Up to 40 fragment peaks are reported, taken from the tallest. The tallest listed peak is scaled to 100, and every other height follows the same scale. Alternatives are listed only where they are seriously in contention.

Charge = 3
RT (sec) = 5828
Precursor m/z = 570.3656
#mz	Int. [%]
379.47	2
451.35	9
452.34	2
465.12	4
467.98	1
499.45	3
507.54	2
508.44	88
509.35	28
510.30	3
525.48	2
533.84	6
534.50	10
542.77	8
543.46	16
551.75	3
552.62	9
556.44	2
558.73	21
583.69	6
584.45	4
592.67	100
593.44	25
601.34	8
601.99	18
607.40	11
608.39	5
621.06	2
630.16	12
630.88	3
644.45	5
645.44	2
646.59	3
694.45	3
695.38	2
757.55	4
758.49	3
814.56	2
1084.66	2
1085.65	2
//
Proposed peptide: [TMTpro]-ILIIGNSSVGK[TMTpro]
Probability: 0.35
Close rivals: [TMTpro]-LLIIGNSSVGK[TMTpro] (0.30); [TMTpro]-LLLIGNSSVGK[TMTpro] (0.30)
Measured neutral mass: 1708.075 Da
Annotated peaks for the first candidate: 592.67 b9-H2O++, 508.44 y2 or b7++, 630.16 b10++, 607.40 y3, 451.35 y1, 542.77 b8-H2O++, 601.34 b9++, 608.39 y3 isotope, 644.45 b3, 757.55 b4, 694.45 y4, 646.59 y10++, 499.45 b7-H2O++, 452.34 y1 isotope, 645.44 b3 isotope, 695.38 y4 isotope, 814.56 b5

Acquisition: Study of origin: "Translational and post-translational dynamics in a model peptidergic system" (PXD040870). Biological source: Rattus norvegicus. Experimental condition: strain: Sprague Dawley; material: supraoptic nucleus (neuronal cell bodies); group: treatments mixed within TMT plex: control and 48 h water deprivation; fraction: 12. The protein sample was treated with trypsin for digestion. Instrument: Orbitrap Fusion Lumos; fragmentation: CID. The fragment scans are low resolution (about ±0.5 m/z).